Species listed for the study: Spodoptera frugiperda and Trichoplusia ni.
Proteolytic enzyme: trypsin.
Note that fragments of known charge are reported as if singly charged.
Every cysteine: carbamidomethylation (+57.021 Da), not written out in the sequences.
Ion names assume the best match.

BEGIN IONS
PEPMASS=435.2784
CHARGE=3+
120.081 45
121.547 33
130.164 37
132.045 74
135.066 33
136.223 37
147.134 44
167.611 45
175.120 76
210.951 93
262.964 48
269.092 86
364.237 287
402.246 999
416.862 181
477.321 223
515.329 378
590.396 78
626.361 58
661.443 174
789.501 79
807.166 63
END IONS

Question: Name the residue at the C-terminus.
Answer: Arginine [R].

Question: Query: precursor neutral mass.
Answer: By the relation M = (m/z − 1.00728) × 3, M is 1302.813 Da.

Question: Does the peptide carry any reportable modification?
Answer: Nope.

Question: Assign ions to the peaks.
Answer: 402.246 [y(4)]; 515.329 [y(5)]; 364.237 [b(3)]; 477.321 [b(4)]; 661.443 [b(6)]; 789.501 [b(7)]; 175.120 [y(1)]; 626.361 [y(6)-NH3]

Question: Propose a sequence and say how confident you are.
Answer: LLHLLAQLGGLR
Conf.: 99%

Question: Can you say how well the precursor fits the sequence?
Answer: The error is -0.2 ppm relative to the theoretical m/z of 435.2785.

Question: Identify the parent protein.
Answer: Shootin-1-like (LOC113494772, A0A7E5VL72, Trichoplusia ni), residues 328 to 339.